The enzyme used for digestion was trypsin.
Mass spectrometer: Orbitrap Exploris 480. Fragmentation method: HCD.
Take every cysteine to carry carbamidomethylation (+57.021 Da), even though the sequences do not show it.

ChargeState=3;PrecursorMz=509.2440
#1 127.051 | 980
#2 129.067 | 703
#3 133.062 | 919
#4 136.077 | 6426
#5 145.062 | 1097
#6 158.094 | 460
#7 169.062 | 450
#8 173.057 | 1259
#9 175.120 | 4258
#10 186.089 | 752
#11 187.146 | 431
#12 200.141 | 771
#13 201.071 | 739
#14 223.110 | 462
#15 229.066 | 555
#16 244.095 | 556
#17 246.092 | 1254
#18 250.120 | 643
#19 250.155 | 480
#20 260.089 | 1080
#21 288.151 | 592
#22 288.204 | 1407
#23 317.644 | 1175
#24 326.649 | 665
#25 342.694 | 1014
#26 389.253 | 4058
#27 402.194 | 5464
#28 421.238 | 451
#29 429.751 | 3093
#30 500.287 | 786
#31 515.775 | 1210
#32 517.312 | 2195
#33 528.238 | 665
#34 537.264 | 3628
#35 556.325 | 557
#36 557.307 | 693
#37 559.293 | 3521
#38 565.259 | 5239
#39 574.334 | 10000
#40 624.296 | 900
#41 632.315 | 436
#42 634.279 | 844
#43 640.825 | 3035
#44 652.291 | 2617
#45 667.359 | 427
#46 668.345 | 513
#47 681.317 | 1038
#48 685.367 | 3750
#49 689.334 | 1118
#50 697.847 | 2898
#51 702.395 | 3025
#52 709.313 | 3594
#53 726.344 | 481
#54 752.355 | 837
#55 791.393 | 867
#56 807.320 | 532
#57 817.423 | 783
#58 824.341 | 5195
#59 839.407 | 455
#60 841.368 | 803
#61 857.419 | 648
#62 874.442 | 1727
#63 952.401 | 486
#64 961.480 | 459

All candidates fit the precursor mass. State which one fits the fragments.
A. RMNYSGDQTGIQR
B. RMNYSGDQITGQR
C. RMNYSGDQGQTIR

The answer is C, RMNYSGDQGQTIR. Matched b and y ions: 14 for A, 14 for B and 17 for C.

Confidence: 99%
Annotated peaks: 175.120 = y1 +R | 288.204 = y2 +I | 389.253 = y3 +T | 517.312 = y4 +Q | 574.334 = y5 +G | 702.395 = y6 +Q | 817.423 = y7 +D | 874.442 = y8 +G | 961.480 = y9 +S | 288.151 = b2 +RM | 402.194 = b3 +N | 565.259 = b4 +Y | 652.291 = b5 +S | 326.649 = b5^2 | 709.313 = b6 +G | 824.341 = b7 +D | 952.401 = b8 +Q | 158.094 = y1-NH3 | 500.287 = y4-NH3 | 250.155 = y4-H2O^2 | 556.325 = y5-H2O | 557.307 = y5-NH3 | 685.367 = y6-NH3 | 342.694 = y6-H2O^2 | 857.419 = y8-NH3 | 634.279 = b5-H2O | 317.644 = b5-H2O^2 | 807.320 = b7-NH3 | 537.264 = a4 | 624.296 = a5 | 681.317 = a6 | 127.051 = SG-H2O internal | 145.062 = SG internal | 173.057 = GD internal | 186.089 = QG internal | 244.095 = DQ internal | 246.092 = MN internal | 260.089 = SGD internal | 136.077 = immonium Y